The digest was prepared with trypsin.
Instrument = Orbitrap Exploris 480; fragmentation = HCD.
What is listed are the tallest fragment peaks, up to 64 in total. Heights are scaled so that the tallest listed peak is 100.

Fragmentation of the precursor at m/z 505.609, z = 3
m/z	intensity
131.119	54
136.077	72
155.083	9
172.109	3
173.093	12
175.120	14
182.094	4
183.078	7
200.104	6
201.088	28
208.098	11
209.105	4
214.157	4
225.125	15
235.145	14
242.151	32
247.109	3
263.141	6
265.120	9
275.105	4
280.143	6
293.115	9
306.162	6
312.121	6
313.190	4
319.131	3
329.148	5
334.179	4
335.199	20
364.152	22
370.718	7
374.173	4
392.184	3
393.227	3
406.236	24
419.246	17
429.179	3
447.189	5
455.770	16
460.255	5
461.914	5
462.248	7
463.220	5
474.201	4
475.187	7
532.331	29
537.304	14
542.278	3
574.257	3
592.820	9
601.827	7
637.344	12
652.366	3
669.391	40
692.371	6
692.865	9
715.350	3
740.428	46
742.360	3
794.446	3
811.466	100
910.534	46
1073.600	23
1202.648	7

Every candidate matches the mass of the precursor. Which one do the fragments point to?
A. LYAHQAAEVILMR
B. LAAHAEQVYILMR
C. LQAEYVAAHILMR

C = LQAEYVAAHILMR. Ion types: b and y; matched: 4 for A, 6 for B and 19 for C.

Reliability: secure
Fragment annotation: {"y1 +R": 175.120, "y2 +M": 306.162, "y3 +L": 419.246, "y4 +I": 532.331, "y5 +H": 669.391, "y5 2+": 335.199, "y6 +A": 740.428, "y6 2+": 370.718, "y7 +A": 811.466, "y7 2+": 406.236, "y8 +V": 910.534, "y8 2+": 455.770, "y9 +Y": 1073.600, "y9 2+": 537.304, "y10 +E": 1202.648, "y10 2+": 601.827, "y11 2+ +A": 637.344, "b2 +LQ": 242.151, "b3 +A": 313.190, "y5-NH3": 652.366, "y7-NH3": 794.446, "y10-H2O 2+": 592.820, "y12-H2O 2+": 692.371, "y12-NH3 2+": 692.865, "b2-NH3": 225.125, "a2": 214.157, "QA-CO internal": 172.109, "AE-CO internal": 173.093, "AE-H2O internal": 183.078, "QA internal": 200.104, "AE internal": 201.088, "AH internal": 209.105, "YV-CO internal": 235.145, "YV internal": 263.141, "EY-CO internal": 265.120, "EY-H2O internal": 275.105, "AAH internal": 280.143, "EY internal": 293.115, "QAE internal": 329.148, "YVA internal": 334.179, "AEY internal": 364.152, "EYV-H2O internal": 374.173, "EYV internal": 392.184, "AAHI internal": 393.227, "AEYV internal": 463.220, "imm(Y)": 136.077}